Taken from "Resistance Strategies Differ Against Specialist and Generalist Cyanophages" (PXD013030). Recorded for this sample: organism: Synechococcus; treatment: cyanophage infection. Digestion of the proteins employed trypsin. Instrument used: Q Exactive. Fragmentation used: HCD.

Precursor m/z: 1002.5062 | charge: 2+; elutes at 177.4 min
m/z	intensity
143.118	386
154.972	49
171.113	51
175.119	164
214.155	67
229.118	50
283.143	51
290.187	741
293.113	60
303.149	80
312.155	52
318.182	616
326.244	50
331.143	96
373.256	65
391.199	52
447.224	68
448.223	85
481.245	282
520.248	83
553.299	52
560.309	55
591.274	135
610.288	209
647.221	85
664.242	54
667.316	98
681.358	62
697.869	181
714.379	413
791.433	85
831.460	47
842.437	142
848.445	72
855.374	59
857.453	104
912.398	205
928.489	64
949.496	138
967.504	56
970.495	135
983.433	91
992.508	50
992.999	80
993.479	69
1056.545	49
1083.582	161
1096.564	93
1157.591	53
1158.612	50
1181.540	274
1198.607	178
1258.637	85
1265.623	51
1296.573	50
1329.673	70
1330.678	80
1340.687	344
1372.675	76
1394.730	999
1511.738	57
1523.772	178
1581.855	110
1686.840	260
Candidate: [+57.0215]-LFYEPVDLQQPEDVVR
Confidence: probable, 85%
Formula: C91H138N22O29
Matched intensity: 60%
Observed mass: 2002.998 Da
Explained peaks:
1394.730 → y12
290.187 → a2
318.182 → b2
714.379 → y6
143.118 → a1
481.245 → b3
1686.840 → y14
610.288 → b4
697.869 → y12(2+)
1523.772 → y13
1198.607 → y10
175.119 → y1
1083.582 → y9
842.437 → y7
970.495 → y8
373.256 → y3
681.358 → internal PVDLQQ
293.113 → internal YE
312.155 → internal PVD
553.299 → internal PVDLQ
171.113 → b1
229.118 → internal DL